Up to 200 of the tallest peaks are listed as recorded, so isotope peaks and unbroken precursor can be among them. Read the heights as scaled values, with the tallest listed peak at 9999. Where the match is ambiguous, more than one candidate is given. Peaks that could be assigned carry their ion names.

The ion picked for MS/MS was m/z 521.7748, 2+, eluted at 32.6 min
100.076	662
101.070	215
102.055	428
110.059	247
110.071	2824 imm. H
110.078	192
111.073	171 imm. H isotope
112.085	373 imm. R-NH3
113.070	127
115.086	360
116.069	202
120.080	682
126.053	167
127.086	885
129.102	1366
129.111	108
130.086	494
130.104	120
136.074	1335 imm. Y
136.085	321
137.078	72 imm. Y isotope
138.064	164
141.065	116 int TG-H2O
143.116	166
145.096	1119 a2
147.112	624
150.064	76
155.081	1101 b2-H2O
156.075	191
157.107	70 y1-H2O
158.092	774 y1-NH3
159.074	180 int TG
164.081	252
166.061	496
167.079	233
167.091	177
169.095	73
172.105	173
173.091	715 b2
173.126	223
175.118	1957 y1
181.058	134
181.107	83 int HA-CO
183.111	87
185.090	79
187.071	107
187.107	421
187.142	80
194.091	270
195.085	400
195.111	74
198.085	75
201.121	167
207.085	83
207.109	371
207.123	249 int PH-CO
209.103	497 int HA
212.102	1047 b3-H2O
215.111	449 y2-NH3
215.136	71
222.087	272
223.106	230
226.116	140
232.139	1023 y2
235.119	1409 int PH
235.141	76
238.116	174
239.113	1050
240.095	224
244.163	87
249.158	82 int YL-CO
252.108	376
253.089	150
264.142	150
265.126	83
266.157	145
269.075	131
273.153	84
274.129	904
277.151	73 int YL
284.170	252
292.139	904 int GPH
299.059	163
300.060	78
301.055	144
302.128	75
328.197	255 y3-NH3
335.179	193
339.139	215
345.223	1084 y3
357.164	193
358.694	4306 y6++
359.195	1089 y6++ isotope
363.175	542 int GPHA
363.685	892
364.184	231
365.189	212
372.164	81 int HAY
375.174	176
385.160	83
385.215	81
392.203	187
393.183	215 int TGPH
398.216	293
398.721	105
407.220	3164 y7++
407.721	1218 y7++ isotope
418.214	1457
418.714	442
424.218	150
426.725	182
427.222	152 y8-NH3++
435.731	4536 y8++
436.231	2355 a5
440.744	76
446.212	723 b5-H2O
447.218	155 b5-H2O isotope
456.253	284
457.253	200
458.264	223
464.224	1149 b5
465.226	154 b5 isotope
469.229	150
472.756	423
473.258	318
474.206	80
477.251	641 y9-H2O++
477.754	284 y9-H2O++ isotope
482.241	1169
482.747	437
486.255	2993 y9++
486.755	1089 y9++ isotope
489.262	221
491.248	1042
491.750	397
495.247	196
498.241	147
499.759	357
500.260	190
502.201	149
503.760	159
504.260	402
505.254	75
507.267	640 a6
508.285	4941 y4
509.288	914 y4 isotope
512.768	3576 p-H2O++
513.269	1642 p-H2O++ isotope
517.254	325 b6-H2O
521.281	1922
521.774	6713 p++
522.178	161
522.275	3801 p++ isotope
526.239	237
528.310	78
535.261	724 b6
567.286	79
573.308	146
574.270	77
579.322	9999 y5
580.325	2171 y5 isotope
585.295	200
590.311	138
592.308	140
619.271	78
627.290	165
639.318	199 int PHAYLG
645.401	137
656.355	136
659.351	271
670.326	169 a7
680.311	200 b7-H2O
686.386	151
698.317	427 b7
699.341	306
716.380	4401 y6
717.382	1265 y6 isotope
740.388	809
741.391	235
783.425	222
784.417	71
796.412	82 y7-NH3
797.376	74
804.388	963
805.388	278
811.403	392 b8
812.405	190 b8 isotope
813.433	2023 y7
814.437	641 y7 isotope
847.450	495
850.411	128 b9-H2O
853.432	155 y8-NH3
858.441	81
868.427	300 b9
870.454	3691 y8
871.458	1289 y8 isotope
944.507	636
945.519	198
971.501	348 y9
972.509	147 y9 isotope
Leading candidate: ATGPHAYLGR
How sure: 99%
Mods: none | Precursor mass error: -0.5 ppm | Share of listed intensity explained: 72% | From protein: Na(+)-translocating NADH-quinone reductase subunit A (nqrA, Q9KPS1) | Residues: 309-318 | Species: Vibrio cholerae | Precursor neutral mass: 1041.535 Da | Residues the ladder does not order: none

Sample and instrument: The origin of the sample is Vibrio cholerae O1 biovar El Tor str. N16961. Recorded for this sample: material: cell lysate immunoprecipitate; genotype: wild type with SPA-tagged vcdP over-expression plasmid; treatment: anti-FLAG pull-down; medium: LB; time: mid-log phase. The proteins had been digested by trypsin. Instrument: Q Exactive Plus, HCD.